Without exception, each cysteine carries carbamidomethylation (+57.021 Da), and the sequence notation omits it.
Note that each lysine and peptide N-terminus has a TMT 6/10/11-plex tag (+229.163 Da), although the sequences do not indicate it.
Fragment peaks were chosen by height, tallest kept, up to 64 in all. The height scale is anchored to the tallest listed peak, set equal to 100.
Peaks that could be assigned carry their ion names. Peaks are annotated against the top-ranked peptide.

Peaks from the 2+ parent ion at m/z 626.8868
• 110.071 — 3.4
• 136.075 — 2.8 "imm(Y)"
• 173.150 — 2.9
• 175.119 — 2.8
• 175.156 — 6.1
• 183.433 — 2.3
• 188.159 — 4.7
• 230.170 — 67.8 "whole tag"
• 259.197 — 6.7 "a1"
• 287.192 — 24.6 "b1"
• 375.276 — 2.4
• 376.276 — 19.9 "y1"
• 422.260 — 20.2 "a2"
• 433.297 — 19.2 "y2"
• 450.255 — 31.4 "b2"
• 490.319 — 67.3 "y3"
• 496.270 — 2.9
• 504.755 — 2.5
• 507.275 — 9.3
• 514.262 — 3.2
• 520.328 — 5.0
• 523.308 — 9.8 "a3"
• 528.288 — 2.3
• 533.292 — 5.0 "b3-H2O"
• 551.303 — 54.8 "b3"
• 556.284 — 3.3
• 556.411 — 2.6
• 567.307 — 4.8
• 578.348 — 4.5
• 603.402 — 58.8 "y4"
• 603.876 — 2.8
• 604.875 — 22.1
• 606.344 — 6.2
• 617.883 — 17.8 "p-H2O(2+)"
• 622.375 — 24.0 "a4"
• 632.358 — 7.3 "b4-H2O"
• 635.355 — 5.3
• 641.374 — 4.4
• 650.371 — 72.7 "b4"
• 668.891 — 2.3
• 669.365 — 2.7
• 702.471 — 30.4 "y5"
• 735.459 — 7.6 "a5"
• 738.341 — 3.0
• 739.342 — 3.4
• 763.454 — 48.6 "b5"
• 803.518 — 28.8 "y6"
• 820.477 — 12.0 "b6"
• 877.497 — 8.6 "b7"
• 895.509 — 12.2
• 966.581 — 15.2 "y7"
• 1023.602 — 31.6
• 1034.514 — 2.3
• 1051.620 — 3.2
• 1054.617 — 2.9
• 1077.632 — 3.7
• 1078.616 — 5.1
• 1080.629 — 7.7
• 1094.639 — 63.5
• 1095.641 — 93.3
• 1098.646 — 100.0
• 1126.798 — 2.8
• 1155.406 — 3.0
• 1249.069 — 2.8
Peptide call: GYTVLGGK
Probability: 99%
Next best: none
Mods: only the fixed ones
Calculated monoisotopic mass: 1251.7593 Da
Error: -0.2 ppm
Explained intensity: 59%
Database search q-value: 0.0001
Protein: Fatty acid synthase (FASN, A0ABI7YDG3)
Taxon: Felis catus
Neutral mass: 1251.759 Da
Order taken from the database: none

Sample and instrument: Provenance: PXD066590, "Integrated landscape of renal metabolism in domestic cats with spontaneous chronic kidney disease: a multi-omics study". Sample: Felis catus. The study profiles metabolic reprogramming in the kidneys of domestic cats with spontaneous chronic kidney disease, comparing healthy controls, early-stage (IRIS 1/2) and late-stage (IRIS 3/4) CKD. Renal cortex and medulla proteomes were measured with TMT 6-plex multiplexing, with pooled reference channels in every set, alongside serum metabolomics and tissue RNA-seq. Sample details: material: kidney medulla. Peptides were generated by digestion with trypsin. Recorded on Orbitrap Fusion Lumos.